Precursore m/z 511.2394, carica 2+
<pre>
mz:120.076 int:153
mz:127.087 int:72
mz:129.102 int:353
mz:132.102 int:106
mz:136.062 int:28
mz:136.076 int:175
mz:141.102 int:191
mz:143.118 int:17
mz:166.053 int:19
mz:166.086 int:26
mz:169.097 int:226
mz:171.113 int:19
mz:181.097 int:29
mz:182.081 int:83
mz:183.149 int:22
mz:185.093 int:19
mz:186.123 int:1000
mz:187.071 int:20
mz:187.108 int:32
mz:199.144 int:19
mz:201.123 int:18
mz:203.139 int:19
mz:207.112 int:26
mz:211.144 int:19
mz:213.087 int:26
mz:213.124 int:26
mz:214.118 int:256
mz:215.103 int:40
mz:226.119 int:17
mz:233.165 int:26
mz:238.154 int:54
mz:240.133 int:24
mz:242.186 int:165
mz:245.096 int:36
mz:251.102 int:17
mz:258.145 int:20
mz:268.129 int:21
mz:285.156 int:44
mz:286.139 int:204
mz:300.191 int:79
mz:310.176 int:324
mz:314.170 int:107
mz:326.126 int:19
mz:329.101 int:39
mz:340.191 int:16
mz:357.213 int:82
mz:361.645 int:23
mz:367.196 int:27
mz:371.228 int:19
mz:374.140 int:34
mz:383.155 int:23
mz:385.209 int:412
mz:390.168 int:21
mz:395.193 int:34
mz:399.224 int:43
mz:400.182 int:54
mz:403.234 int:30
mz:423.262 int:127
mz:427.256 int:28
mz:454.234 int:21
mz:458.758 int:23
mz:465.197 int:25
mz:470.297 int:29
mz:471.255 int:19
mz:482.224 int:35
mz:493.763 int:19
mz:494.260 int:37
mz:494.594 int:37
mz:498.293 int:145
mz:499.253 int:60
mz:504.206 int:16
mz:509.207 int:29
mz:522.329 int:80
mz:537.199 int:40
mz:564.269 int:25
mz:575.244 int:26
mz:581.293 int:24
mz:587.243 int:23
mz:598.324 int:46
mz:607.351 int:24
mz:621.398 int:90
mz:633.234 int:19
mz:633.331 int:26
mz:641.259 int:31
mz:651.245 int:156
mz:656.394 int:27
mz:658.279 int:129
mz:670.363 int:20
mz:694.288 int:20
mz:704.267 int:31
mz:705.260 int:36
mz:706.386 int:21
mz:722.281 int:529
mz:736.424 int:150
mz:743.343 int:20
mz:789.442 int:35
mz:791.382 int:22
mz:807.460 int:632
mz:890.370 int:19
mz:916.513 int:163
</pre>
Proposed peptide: M[Oxidation]PEYNAPAL [0.99]
PTMs: oxidation on M1 | Formula: C45H68N10O15S | Precursor error: +5.5 ppm | Share of listed intensity explained: 19% | Cleavages seen: 7 of 8 | Taxon: Homo sapiens | Order not fixed by the main ion series: M1-P2
Peak assignments: 132.102 y1, 203.139 y2, 300.191 y3, 371.228 y4, 245.096 b2, 374.140 b3, 537.199 b4, 651.245 b5, 722.281 b6, 890.370 b8, 181.097 b2-CH4SO, 587.243 b5-CH4SO, 633.234 b5-H2O, 658.279 b6-CH4SO, 704.267 b6-H2O, 705.260 b6-NH3, 509.207 a4, 694.288 a6, 136.076 imm Y

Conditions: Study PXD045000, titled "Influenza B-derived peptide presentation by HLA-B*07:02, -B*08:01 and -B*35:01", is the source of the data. Taxon: Homo sapiens. The study identifies influenza B virus peptides presented by HLA-B*07:02, -B*08:01 and -B*35:01, using C1R B-lymphoblastoid cells transfected with each allele, infected with influenza B or left uninfected, and profiling HLA class I immunopeptidomes. This deposit holds the uninfected C1R.B*07:02 and C1R.B*35:01 samples, each split into 9 peptide fraction pools. No protease digestion was performed before the peptides were measured. Measurements were performed with Q Exactive as the instrument.